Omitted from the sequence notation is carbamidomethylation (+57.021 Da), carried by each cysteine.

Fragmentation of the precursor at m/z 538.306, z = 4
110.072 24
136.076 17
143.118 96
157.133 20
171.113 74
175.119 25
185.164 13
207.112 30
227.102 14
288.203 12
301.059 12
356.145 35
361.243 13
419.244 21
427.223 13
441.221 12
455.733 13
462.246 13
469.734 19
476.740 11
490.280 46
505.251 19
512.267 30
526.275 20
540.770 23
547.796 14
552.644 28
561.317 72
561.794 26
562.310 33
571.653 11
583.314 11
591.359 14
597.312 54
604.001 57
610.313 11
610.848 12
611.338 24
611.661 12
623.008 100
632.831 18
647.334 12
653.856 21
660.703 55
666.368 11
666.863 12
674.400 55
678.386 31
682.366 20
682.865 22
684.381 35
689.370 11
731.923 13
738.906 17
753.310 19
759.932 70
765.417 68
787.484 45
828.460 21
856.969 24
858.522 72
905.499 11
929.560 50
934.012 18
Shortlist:
1) VALGPGHGLQGPHAALLAAMLR: 0.99
Mods: none | Molecular formula: C96H160N30O24S | Intensity explained: 61% | Backbone bonds with an ion: 18 of 21 | Protein: Polyamine deacetylase HDAC10 (HDAC10, Q969S8) | Order taken from the database: L9-Q10, G11-H13
Marked peaks: 623.01 (y19^3); 143.12 (a2); 171.11 (b2); 561.32 (y5); 858.52 (y8); 759.93 (y15^2); 604.00 (y18^3); 674.40 (y6); 660.70 (y20^3); 929.56 (y9); 490.28 (y4); 787.48 (y7); 684.38 (y21^3); 552.64 (y16^3); 175.12 (y1); 110.07 (immonium H); 856.97 (y17^2); 682.87 (b15^2 iso1); 419.24 (y3); 828.46 (y16^2); 682.37 (b15^2); 934.01 (y19^2); 738.91 (b16^2); 462.25 (int. PGHGL); 610.85 (y12^2); 288.20 (y2); 689.37 (b8); 905.50 (y18^2); 666.37 (y13-NH3^2); 571.65 (y17^3)

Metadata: Species sampled: Homo sapiens. For these spectra the fragmentation method was HCD.